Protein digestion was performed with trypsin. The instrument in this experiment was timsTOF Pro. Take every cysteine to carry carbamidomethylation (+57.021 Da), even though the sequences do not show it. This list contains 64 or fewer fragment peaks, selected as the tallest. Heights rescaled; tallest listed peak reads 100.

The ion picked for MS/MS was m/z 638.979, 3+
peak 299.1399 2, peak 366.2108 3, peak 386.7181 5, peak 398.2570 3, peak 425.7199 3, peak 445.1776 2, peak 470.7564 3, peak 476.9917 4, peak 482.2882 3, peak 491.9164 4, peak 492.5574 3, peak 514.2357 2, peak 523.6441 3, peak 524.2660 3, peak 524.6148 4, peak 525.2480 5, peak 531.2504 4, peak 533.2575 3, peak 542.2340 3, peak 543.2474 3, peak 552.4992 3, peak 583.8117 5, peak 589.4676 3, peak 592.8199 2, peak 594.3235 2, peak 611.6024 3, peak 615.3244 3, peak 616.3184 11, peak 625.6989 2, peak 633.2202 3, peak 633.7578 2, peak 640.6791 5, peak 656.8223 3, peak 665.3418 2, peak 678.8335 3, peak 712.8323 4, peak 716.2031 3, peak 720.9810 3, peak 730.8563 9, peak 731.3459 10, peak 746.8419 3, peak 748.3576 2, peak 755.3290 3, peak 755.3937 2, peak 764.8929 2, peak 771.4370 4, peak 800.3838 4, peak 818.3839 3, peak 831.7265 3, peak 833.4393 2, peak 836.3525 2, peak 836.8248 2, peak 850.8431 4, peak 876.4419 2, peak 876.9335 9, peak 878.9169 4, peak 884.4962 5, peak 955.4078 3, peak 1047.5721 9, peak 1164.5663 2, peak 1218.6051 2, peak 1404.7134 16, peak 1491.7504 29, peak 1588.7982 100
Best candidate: YYPSGYHYIRPFHSK (firm)
Modifications: none | Formula: C93H123N23O22 | Calculated mass: 1913.9213 Da | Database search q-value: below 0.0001 | Residues whose order the peaks leave open: G5-Y6, Y8-R10, P11-K15
Peak assignments: {"299.14": "a2", "542.23": "int PSGYH", "583.81": "y9-H2O++", "592.82": "y9++", "615.32": "y5", "665.34": "y10-H2O++", "876.44": "y14++", "1047.57": "y8", "1404.71": "y11", "1491.75": "y12", "1588.80": "y13"}